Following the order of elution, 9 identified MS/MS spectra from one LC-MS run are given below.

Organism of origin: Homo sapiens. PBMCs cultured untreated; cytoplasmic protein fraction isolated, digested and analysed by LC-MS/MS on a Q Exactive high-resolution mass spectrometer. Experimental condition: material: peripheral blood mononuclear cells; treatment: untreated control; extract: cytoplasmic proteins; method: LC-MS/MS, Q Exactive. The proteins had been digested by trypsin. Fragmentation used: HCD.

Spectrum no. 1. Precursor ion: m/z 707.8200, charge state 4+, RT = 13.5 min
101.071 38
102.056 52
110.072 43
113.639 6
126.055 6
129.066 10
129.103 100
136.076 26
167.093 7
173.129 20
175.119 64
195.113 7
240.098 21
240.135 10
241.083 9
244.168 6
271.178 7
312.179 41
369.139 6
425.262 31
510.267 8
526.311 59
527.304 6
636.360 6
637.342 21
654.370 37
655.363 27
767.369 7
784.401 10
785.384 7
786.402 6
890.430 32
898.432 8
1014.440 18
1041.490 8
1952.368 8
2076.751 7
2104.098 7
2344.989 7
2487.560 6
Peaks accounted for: 175.119 [y1 +R] | 312.179 [y2 +H] | 425.262 [y3 +L] | 526.311 [y4 +T] | 654.370 [y5 +Q] | 898.432 [y7 +DE] | 271.178 [b3 +KAA] | 655.363 [b6 +QQQ] | 784.401 [b7 +E] | 1041.490 [b9 +EQ] | 636.360 [y5-18] | 510.267 [b5-17] | 637.342 [b6-18] | 767.369 [b7-17] | 101.071 [Imm-Q] | 102.056 [Imm-E] | 110.072 [Imm-H]
Leading candidate: KAAQQQEEQEEKEEEDDEQTLHR via the M+1 peak
ID confidence: fairly confident, 85%
Alternatives: something else (doubtful, 15%)
Species: Homo sapiens

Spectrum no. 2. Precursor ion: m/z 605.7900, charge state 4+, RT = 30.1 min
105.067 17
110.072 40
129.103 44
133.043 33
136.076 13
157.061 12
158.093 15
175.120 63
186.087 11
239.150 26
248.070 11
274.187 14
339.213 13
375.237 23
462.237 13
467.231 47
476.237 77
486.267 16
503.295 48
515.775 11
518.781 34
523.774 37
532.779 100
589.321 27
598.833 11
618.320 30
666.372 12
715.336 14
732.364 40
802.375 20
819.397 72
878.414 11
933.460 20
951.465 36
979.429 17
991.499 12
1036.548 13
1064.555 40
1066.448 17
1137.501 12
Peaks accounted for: 175.120 [y1 +R] | 274.187 [y2 +V] | 375.237 [y3 +T] | 503.295 [y4 +Q] | 618.320 [y5 +D] | 732.364 [y6 +N] | 819.397 [y7 +S] | 979.429 [y8 +C(+57.02)] | 1066.448 [y9 +S] | 1137.501 [y10 +A] | 158.093 [y1-17] | 486.267 [y4-17] | 715.336 [y6-17] | 802.375 [y7-17] | 133.043 [Imm-C(cam)]
Leading candidate: (+42.01)-M(+15.99)VRPNQDGTLIASC(+57.02)SNDQTVR
ID confidence: confident, 99%
Species: Homo sapiens

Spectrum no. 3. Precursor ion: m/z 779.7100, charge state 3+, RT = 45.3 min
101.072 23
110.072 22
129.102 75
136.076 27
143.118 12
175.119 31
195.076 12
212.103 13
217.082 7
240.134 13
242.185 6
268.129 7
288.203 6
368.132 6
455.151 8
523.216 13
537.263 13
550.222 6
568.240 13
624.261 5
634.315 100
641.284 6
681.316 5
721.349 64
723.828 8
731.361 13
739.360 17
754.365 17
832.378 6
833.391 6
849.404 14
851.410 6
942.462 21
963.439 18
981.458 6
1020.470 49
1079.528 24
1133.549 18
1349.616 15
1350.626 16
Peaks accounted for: 175.119 [y1 +R] | 537.263 [y5] | 634.315 [y6 +P] | 721.349 [y7 +S] | 849.404 [y8 +Q] | 963.439 [y9 +N] | 1020.470 [y10 +G] | 1133.549 [y11 +L] | 1349.616 [y13 +SE] | 739.360 [y14^2 +K] | 832.378 [y8-17] | 217.082 [internal SE] | 242.185 [internal LK] | 101.072 [Imm-Q] | 1350.626 [y13 iso1]
Leading candidate: (+42.01)-M(+15.99)QNDSILKSELGNQSPSTSSR
ID confidence: fairly confident, 90%
Species: Homo sapiens

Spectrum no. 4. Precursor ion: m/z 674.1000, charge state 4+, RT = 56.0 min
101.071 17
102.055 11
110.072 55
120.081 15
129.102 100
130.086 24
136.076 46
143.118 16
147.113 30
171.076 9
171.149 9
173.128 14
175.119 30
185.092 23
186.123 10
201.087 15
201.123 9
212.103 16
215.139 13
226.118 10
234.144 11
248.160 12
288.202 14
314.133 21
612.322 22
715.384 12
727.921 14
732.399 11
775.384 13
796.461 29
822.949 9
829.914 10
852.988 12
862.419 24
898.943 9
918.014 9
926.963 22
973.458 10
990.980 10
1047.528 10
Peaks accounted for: 175.119 [y1 +R] | 612.322 [y5] | 775.384 [y6 +Y] | 862.419 [y7 +S] | 715.384 [y12^2] | 829.914 [y14^2 +ND] | 926.963 [y16^2 +GH] | 990.980 [y17^2 +Q] | 1047.528 [y18^2 +L] | 186.123 [b2 +KG] | 101.071 [Imm-Q] | 102.055 [Imm-E] | 110.072 [Imm-H] | 136.076 [Imm-Y]
Leading candidate: KGTAIELQGHNDRVQALSYAQHTR
ID confidence: fairly confident, 90%
Species: Homo sapiens

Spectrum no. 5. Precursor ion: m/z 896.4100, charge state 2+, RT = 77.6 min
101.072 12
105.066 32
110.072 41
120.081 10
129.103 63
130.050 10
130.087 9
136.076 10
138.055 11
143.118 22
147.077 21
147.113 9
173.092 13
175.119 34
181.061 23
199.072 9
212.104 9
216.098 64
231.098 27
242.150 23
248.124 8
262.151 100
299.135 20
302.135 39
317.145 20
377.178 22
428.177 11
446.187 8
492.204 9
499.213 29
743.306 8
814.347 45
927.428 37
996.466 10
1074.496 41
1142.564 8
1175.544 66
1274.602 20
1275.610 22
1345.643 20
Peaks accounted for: 175.119 [y1 +R] | 262.151 [y2 +S] | 377.178 [y3 +D] | 492.204 [y4 +D] | 743.306 [y6 +NH] | 814.347 [y7 +A] | 927.428 [y8 +L] | 1074.496 [y9 +F] | 1175.544 [y10 +T] | 1274.602 [y11 +V] | 1345.643 [y12 +A] | 216.098 [b2 +SQ] | 317.145 [b3 +T] | 446.187 [b4 +E] | 199.072 [b2-17] | 299.135 [b3-18] | 428.177 [b4-18] | 499.213 [b5-18] | 231.098 [internal TE] | 302.135 [internal TEA] | 101.072 [Imm-Q] | 110.072 [Imm-H] | 120.081 [Imm-F] | 1275.610 [y11 iso1]
Leading candidate: SQTEAVTFLANHDDSR via the M+1 peak
ID confidence: fairly confident, 90%
Species: Homo sapiens

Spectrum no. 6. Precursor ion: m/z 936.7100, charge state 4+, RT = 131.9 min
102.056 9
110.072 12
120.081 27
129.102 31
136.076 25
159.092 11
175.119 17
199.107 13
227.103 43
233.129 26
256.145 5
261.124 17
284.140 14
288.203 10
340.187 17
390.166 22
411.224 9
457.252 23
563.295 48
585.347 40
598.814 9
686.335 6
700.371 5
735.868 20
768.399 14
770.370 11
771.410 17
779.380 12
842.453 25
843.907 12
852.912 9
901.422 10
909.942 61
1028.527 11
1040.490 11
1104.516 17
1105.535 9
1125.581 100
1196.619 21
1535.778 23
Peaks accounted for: 175.119 [y1 +R] | 457.252 [y4 +GPQ] | 585.347 [y5 +K] | 700.371 [y6 +D] | 771.410 [y7 +A] | 842.453 [y8 +A] | 1028.527 [y9 +W] | 1125.581 [y10 +P] | 563.295 [y10^2] | 1196.619 [y11 +A] | 598.814 [y11^2] | 1535.778 [y14 +PEL] | 768.399 [y14^2] | 770.370 [b8] | 686.335 [b13^2] | 735.868 [b14^2 +V] | 779.380 [b15^2 +S] | 852.912 [b16^2 +F] | 909.942 [b17^2 +N] | 1104.516 [b20^2 +PYE] | 199.107 [b2-17] | 843.907 [b16-18^2] | 901.422 [b17-17^2] | 227.103 [internal EP] | 233.129 [internal PY-28] | 256.145 [internal PW-28] | 261.124 [internal PY] | 284.140 [internal PW] | 340.187 [internal PEL] | 390.166 [internal PYE] | 411.224 [internal PELA] | 102.056 [Imm-E] | 120.081 [Imm-F] | 136.076 [Imm-Y] | 159.092 [Imm-W]
Leading candidate: KSSPAQGNRQESTVSFNPYEPELAPWAADKGPQR via the M+1 peak
ID confidence: fairly confident, 90%
Species: Homo sapiens

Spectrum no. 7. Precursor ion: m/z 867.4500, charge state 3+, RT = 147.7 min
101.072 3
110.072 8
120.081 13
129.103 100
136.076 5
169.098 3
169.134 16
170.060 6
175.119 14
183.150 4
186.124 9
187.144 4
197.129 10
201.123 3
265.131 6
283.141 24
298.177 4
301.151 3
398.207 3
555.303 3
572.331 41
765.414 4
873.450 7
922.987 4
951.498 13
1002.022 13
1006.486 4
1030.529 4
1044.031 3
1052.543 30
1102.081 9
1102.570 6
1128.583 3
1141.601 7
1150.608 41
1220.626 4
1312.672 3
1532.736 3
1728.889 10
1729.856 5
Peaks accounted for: 175.119 [y1 +R] | 572.331 [y4 +HLF] | 765.414 [y12^2] | 873.450 [y14^2 +SE] | 922.987 [y15^2 +V] | 951.498 [y16^2 +G] | 1002.022 [y17^2 +T] | 1052.543 [y18^2 +T] | 1102.081 [y19^2 +V] | 1150.608 [y20^2 +P] | 301.151 [b3 +N(+0.98)GK] | 398.207 [b4 +P] | 555.303 [y4-17] | 1312.672 [y10-17] | 1044.031 [y18-17^2] | 1141.601 [y20-18^2] | 283.141 [b3-18] | 169.134 [internal PV-28] | 186.124 [internal GK] | 197.129 [internal PV] | 201.123 [internal VT] | 298.177 [internal PVT] | 110.072 [Imm-H] | 120.081 [Imm-F]
Leading candidate: N(+0.98)GKPVTTGVSETVFLPREDHLFR
ID confidence: fairly confident, 90%
Species: Homo sapiens

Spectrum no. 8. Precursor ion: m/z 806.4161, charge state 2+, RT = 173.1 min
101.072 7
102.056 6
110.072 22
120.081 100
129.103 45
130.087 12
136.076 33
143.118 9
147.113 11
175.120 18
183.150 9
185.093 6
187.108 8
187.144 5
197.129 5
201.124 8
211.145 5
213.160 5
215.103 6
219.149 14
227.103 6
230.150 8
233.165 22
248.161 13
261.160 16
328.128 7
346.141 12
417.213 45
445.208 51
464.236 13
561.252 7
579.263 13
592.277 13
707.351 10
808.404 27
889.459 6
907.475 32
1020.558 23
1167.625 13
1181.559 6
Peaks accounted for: 147.113 [y1 +K] | 248.161 [y2 +T] | 464.236 [y4 +SE] | 579.263 [y5 +D] | 707.351 [y6 +K] | 808.404 [y7 +T] | 907.475 [y8 +V] | 1020.558 [y9 +I] | 1167.625 [y10 +F] | 346.141 [b3 +(-17.03)-QSF] | 445.208 [b4 +V] | 592.277 [b5 +F] | 129.103 [y1-18] | 130.087 [y1-17] | 230.150 [y2-18] | 561.252 [y5-18] | 889.459 [y8-18] | 328.128 [b3-18] | 417.213 [a4] | 201.124 [internal VT] | 213.160 [internal IV] | 233.165 [internal FI-28] | 261.160 [internal FI] | 101.072 [Imm-Q] | 102.056 [Imm-E] | 120.081 [Imm-F]
Leading candidate: (-17.03)-QSFVFIVTKDSETK
ID confidence: confident, 99%
Species: Homo sapiens

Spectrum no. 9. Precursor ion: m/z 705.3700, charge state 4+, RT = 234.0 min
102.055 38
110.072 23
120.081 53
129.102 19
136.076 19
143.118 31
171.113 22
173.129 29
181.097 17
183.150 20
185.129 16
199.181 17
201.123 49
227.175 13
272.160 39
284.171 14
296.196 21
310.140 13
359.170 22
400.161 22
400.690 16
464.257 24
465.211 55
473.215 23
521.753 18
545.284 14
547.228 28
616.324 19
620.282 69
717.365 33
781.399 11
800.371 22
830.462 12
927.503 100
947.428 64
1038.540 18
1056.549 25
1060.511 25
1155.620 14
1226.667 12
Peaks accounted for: 284.171 [y2 +HK] | 545.284 [y4 +NF] | 616.324 [y5 +A] | 717.365 [y6 +T] | 830.462 [y7 +L] | 927.503 [y8 +P] | 464.257 [y8^2] | 1056.549 [y9 +E] | 1155.620 [y10 +V] | 1226.667 [y11 +A] | 129.102 [y1-18] | 1038.540 [y9-18] | 272.160 [internal SLA] | 359.170 [internal NFP] | 102.055 [Imm-E] | 110.072 [Imm-H] | 120.081 [Imm-F]
Leading candidate: (+42.01)-M(+15.99)FQNFPTELLLSLAVEPLTANFHK
ID confidence: fairly confident, 90%
Species: Homo sapiens